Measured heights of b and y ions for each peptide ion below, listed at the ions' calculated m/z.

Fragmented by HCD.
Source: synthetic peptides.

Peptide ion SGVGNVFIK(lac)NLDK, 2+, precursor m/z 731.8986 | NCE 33
145.061 ... 7% "b2"
147.113 ... 16% "y1"
244.129 ... 20% "b3"
262.140 ... 18% "y2"
301.151 ... 9% "b4"
375.224 ... 11% "y3"
415.194 ... 12% "b5"
475.271 ... 2% "y7++"
489.267 ... 40% "y4"
514.262 ... 13% "b6"
689.383 ... 58% "y5"
802.467 ... 38% "y6"
949.535 ... 100% "y7"
1048.604 ... 22% "y8"
1162.647 ... 10% "y9"
1219.668 ... 34% "y10"

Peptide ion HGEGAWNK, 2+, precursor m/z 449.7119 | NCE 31
147.113 ... 100% "y1"
191.079 ... 4% "b4++"
195.088 ... 49% "b2"
261.156 ... 55% "y2"
319.638 ... 10% "b6++"
324.130 ... 27% "b3"
381.152 ... 5% "b4"
447.235 ... 13% "y3"
452.189 ... 72% "b5"
518.272 ... 12% "y4"
575.294 ... 17% "y5"
638.268 ... 52% "b6"
704.336 ... 11% "y6"
752.311 ... 33% "b7"
761.358 ... 72% "y7"

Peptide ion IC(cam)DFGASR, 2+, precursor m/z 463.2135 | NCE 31
175.119 ... 11% "y1"
262.151 ... 4% "y2"
269.143 ... 1% "y5++"
274.122 ... 19% "b2"
333.188 ... 8% "y3"
389.149 ... 9% "b3"
390.210 ... 24% "y4"
406.671 ... 9% "y7++"
537.278 ... 56% "y5"
652.305 ... 100% "y6"
812.336 ... 95% "y7"

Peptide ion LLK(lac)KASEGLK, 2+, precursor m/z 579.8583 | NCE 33
147.113 ... 7% "y1"
227.175 ... 14% "b2"
260.197 ... 2% "y2"
317.218 ... 5% "y3"
427.292 ... 9% "b3"
466.774 ... 12% "y8++"
523.316 ... 8% "y9++"
732.425 ... 74% "y7"
932.541 ... 100% "y8"
1045.625 ... 12% "y9"